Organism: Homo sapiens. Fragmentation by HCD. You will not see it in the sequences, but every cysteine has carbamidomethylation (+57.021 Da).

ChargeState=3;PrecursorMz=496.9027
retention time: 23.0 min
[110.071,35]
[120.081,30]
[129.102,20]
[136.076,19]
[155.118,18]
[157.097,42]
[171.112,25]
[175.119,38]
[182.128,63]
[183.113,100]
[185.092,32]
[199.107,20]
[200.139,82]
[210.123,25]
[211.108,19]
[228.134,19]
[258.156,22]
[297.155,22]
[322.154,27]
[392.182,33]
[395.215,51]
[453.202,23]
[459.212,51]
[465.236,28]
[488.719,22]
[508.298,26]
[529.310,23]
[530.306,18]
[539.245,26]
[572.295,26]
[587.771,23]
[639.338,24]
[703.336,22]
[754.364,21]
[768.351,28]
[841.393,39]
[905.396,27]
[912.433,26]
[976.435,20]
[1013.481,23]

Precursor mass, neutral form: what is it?
In daltons, 1487.686, from (m/z − 1.00728) × 3.

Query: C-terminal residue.
Arginine, i.e. R.

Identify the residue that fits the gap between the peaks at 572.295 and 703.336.
That is a gap of 131.041, so it matches methionine (M) (residue mass 131.040).

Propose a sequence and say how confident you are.
QVSPTASDMLHM(ox)R [99%]

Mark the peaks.
110.07 = H immonium; 157.10 = int SP-CO; 171.11 = int PT-CO; 175.12 = y1; 185.09 = int SP; 199.11 = int PT; 200.14 = a2; 210.12 = b2-H2O; 211.11 = b2-NH3; 228.13 = b2; 258.16 = y2-CH4SO; 297.16 = b3-H2O; 322.15 = y2; 392.18 = y10^3; 395.22 = y3-CH4SO; 453.20 = y7^2; 459.21 = y3; 488.72 = y8^2; 508.30 = y4-CH4SO; 539.25 = y9^2; 572.30 = y4; 587.77 = y10^2; 639.34 = y5-CH4SO; 703.34 = y5; 754.36 = y6-CH4SO; 768.35 = b8-H2O; 841.39 = y7-CH4SO; 905.40 = y7; 912.43 = y8-CH4SO; 976.44 = y8; 1013.48 = y9-CH4SO